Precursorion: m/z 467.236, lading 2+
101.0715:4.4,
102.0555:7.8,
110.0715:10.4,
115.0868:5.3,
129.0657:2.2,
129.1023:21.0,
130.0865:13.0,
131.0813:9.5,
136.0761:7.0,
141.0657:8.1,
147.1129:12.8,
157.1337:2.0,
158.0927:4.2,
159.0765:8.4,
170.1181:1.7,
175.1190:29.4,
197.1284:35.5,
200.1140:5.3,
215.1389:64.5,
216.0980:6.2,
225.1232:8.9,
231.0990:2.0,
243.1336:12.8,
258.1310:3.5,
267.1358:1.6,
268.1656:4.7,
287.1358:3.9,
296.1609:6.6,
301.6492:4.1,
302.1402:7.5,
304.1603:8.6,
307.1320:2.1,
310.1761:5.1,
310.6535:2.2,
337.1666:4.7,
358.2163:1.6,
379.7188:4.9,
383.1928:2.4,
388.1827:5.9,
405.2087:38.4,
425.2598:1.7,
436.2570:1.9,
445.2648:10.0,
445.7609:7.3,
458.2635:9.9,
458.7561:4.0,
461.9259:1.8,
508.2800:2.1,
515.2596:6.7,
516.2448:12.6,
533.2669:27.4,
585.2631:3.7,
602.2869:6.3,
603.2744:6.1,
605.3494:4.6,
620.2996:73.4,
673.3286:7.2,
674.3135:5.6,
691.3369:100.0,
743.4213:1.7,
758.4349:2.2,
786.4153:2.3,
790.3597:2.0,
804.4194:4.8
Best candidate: ELASQTER (prob. 0.99)
Molecular formula: C37H64N12O16
Calculated mass: 932.4563 Da
Explained intensity: 73%
Cleavages seen: 7 of 7
Measured neutral mass: 932.457 Da
Annotation: 175.1190: y1, 304.1603: y2, 405.2087: y3, 533.2669: y4, 267.1358: y4(2+), 620.2996: y5, 310.6535: y5(2+), 691.3369: y6, 804.4194: y7, 243.1336: b2, 158.0927: y1-NH3, 287.1358: y2-NH3, 388.1827: y3-NH3, 515.2596: y4-H2O, 516.2448: y4-NH3, 258.1310: y4-H2O(2+), 602.2869: y5-H2O, 603.2744: y5-NH3, 301.6492: y5-H2O(2+), 302.1402: y5-NH3(2+), 673.3286: y6-H2O, 674.3135: y6-NH3, 337.1666: y6-H2O(2+), 786.4153: y7-H2O, 225.1232: b2-H2O, 296.1609: b3-H2O, 383.1928: b4-H2O, 102.0555: a1, 215.1389: a2, 131.0813: int(AS-CO), 141.0657: int(AS-H2O), 159.0765: int(AS), 216.0980: int(SQ), 231.0990: int(TE), 101.0715: Imm-Q

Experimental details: Digestion protease: trypsin. The peptides were measured on Q Exactive.